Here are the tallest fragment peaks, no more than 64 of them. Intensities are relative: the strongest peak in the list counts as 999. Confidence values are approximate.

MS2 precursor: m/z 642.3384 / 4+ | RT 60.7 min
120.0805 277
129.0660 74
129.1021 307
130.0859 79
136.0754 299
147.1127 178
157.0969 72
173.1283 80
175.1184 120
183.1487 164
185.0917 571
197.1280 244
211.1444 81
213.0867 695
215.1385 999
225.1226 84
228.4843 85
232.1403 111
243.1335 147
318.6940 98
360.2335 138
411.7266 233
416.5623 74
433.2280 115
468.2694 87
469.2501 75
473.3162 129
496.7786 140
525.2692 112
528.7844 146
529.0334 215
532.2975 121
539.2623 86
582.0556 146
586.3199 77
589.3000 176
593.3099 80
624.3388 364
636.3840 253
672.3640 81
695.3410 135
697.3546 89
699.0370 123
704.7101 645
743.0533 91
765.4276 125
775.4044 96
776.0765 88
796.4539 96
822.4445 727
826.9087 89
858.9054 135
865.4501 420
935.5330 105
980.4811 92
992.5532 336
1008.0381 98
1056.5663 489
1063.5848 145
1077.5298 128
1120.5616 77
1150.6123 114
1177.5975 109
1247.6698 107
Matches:
- ELPDPSQRPLGEPSAGLGEYLKGR (98%)
Mods: none; Monoisotopic mass: 2565.3187 Da; Backbone bonds with an ion: 16 of 23; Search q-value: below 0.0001; From protein: Chromobox protein homolog 8 (CBX8, Q9HC52); Protein positions: 206-229; Taxon: Homo sapiens; Residues whose order the peaks leave open: E1-L2, S6-E12
What each peak is:
* 215.1385 = a2
* 822.4445 = y7
* 213.0867 = int PD
* 704.7101 = y20³⁺
* 185.0917 = int PS
* 1056.5663 = y20²⁺
* 624.3388 = y12²⁺
* 992.5532 = y9
* 136.0754 = immonium Y
* 636.3840 = y5
* 411.7266 = y7²⁺
* 183.1487 = int LP-CO
* 243.1335 = b2
* 1063.5848 = y10
* 496.7786 = y9²⁺
* 360.2335 = y3
* 473.3162 = y4
* 765.4276 = y6
* 532.2975 = y10²⁺
* 175.1184 = y1
* 1150.6123 = y11
* 232.1403 = y2
* 1247.6698 = y12
* 935.5330 = y8
* 318.6940 = y5²⁺
* 1008.0381 = y19²⁺
* 775.4044 = y22³⁺
* 743.0533 = y21³⁺
* 468.2694 = y8²⁺
* 225.1226 = b2-H2O
* 211.1444 = int LP
* 672.3640 = y19³⁺
* 469.2501 = int PSQR
* 129.0660 = int AG
* 416.5623 = y12³⁺
* 157.0969 = int PS-CO

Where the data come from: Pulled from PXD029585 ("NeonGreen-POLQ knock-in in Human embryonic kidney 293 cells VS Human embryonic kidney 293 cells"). The material is from Homo sapiens. The sample: strain: HEK-293T; material: nuclear extract; extract: mNeonGreen-Trap immunoprecipitation. Digested with trypsin. Setup: Orbitrap Exploris 480, HCD.